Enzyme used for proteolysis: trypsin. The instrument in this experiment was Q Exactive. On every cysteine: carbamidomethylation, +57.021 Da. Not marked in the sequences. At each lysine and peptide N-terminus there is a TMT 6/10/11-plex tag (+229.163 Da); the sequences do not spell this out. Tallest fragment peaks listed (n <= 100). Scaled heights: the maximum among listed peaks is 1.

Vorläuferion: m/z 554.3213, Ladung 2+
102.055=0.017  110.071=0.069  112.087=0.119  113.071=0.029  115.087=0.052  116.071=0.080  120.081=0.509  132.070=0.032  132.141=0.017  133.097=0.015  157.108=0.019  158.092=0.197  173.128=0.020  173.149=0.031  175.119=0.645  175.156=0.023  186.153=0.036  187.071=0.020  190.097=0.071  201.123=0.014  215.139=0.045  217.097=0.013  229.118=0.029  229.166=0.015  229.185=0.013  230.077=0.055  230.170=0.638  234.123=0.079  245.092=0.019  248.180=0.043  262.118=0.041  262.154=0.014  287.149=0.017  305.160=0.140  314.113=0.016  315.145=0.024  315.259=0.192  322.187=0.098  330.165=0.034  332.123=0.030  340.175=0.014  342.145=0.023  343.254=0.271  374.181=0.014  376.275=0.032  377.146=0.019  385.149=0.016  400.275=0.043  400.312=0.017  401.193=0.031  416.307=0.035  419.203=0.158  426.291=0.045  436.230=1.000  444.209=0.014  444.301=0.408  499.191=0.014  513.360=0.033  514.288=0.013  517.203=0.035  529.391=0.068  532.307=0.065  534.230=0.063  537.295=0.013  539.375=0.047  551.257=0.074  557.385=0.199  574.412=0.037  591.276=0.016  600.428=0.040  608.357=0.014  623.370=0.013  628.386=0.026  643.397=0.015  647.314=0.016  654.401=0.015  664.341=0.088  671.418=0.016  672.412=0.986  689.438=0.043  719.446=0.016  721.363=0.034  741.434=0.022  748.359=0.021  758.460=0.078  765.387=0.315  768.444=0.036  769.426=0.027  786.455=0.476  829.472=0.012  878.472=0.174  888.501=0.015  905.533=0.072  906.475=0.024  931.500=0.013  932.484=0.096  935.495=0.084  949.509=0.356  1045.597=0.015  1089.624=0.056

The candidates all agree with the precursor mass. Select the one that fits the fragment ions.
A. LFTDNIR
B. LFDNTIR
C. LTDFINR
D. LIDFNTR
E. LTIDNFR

Answer: E

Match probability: 0.99
Labelled peaks:
immonium R-NH3: 112.087
immonium F: 120.081
y1-H2O: 157.108
y1-NH3: 158.092
y1: 175.119
ID-CO internal: 201.123
TI internal: 215.139
ID internal: 229.118
DN internal: 230.077
whole tag: 230.170
NF-CO internal: 234.123
NF internal: 262.118
y2-NH3: 305.160
a1: 315.259
y2: 322.187
TID internal: 330.165
b1: 343.254
DNF internal: 377.146
a2: 416.307
y3-NH3: 419.203
b2-H2O: 426.291
y3: 436.230
TIDN internal: 444.209
b2: 444.301
a3: 529.391
y4-NH3: 534.230
b3-H2O: 539.375
y4: 551.257
b3: 557.385
y5-NH3: 647.314
b4-H2O: 654.401
y5: 664.341
b4: 672.412
y6-NH3: 748.359
a5: 758.460
y6: 765.387
b5-H2O: 768.444
b5-NH3: 769.426
b5: 786.455